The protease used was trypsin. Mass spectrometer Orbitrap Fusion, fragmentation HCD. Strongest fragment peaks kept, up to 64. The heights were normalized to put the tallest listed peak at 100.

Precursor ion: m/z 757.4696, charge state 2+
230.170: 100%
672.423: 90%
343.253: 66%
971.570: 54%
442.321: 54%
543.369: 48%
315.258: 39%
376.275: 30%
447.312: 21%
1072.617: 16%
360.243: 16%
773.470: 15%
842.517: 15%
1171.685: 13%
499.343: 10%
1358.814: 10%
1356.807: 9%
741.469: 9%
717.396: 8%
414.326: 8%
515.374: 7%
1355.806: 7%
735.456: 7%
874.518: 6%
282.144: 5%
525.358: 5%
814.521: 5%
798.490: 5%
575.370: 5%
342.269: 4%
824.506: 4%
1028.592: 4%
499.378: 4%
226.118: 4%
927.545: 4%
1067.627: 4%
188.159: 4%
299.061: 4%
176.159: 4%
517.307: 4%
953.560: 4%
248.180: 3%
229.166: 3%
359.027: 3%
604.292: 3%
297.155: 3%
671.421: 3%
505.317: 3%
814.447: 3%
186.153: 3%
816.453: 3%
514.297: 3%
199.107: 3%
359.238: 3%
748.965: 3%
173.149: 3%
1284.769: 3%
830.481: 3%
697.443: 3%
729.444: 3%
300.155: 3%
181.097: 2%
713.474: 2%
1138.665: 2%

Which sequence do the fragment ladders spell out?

The precursor has m/z 757.4696 and charge 2+, which gives a neutral mass of 1512.925 Da.

Reading the y ions from the C-terminus, with water plus a proton (19.018) as the start:
y1 376.275: +357.257 = K(+229.16)
y2 447.312: +71.037 = A
y3 575.370: +128.058 = Q
y4 672.423: +97.053 = P
y5 773.470: +101.047 = T
y6 874.518: +101.048 = T
y7 971.570: +97.052 = P
y8 1072.617: +101.047 = T
y9 1171.685: +99.068 = V
Interval from the last y ion to the full peptide (MH+): 342.25 = L/I with the terminal +229.16

With a proton (1.007) as the starting point, the b ladder from the N-terminus reads:
b1 343.253: +342.246 = L/I with the terminal +229.16
b2 442.321: +99.068 = V
b3 543.369: +101.048 = T
b5 741.469: +198.100 = possibly P + T (order not shown)
b6 842.517: +101.048 = T
b8 1067.627: +225.110 = possibly P + Q (order not shown)
b9 1138.665: +71.038 = A
What is left from the last b ion to MH+ less water: 357.26 = K(+229.16)

The sequence assigned to this spectrum is [+229.1629]-IVTPTTPQAK[+229.1629], and its computed mass is 1512.928 Da. The steps do not tell L from I, so the letters chosen there are not shown by the ladders.

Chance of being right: 0.99
Fragment annotation: 376.275 [y1], 447.312 [y2], 575.370 [y3], 672.423 [y4], 773.470 [y5], 874.518 [y6], 971.570 [y7], 1072.617 [y8], 1171.685 [y9], 343.253 [b1], 442.321 [b2], 543.369 [b3], 741.469 [b5], 842.517 [b6], 1067.627 [b8], 1138.665 [b9], 953.560 [y7-H2O], 525.358 [b3-H2O], 824.506 [b6-H2O], 315.258 [a1], 414.326 [a2], 515.374 [a3], 713.474 [a5], 814.521 [a6], 181.097 [TP-H2O internal], 199.107 [TP internal], 226.118 [PQ internal], 282.144 [TPT-H2O internal], 297.155 [PQA internal], 300.155 [TPT internal], 230.170 [tag ion]